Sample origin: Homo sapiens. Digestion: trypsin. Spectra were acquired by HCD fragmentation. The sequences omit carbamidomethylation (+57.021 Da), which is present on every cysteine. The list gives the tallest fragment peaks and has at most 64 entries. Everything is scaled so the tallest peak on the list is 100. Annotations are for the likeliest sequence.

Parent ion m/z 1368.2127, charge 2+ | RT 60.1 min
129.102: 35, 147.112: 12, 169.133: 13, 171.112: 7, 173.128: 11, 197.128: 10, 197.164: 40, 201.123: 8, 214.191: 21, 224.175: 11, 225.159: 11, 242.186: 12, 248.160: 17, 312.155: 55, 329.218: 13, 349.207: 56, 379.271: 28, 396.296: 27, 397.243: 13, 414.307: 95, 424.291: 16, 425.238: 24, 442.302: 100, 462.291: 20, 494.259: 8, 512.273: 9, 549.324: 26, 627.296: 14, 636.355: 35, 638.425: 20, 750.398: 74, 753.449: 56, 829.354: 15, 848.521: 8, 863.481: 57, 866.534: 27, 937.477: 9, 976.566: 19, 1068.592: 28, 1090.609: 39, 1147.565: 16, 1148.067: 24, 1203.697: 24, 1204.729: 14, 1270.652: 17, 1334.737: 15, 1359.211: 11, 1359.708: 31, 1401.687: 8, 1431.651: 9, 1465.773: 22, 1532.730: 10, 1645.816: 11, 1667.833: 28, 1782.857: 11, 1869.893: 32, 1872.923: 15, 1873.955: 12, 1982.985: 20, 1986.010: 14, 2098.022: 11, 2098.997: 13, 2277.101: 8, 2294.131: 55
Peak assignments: 147.11 y1 +K | 248.16 y2 +T | 349.21 y3 +T | 462.29 y4 +I | 549.32 y5 +S | 636.36 y6 +S | 750.40 y7 +N | 863.48 y8 +I | 976.57 y9 +I | 1090.61 y10 +N | 1203.70 y11 +L | 1334.74 y12 +M | 1465.77 y13 +M | 1667.83 y15 +SD | 1782.86 y16 +D | 1869.89 y17 +S | 1982.99 y18 +I | 2294.13 y21 +PVD | 1147.57 y21^2 | 242.19 b2 +KI | 329.22 b3 +S | 442.30 b4 +I | 638.43 b6 +PV | 753.45 b7 +D | 866.53 b8 +I | 1068.59 b10 +SD | 1270.65 b12 +SD | 1401.69 b13 +M | 1532.73 b14 +M | 1645.82 b15 +L | 1986.01 b18 +NII | 129.10 y1-18 | 2277.10 y21-17 | 224.18 b2-18 | 225.16 b2-17 | 424.29 b4-18 | 848.52 b8-18 | 214.19 a2 | 414.31 a4 | 1359.21 parent-18^2 | 1359.71 parent-17^2 | 169.13 int PV-28 | 173.13 int IS-28 | 197.13 int PV | 201.12 int IS | 312.16 int PVD | 397.24 int SIPV | 425.24 int IPVD | 512.27 int PVDIS | 627.30 int PVDISD | 1148.07 y21^2+i
Sequence: KISIPVDISDSDMMLNIINSSITTK
Confidence: 99%
Mass error: -0.9 ppm | Explained intensity: 86% | Backbone bonds with an ion: 21 of 24 | Protein match: T-complex protein 1 subunit gamma (CCT3, P49368) | Protein's organism: Homo sapiens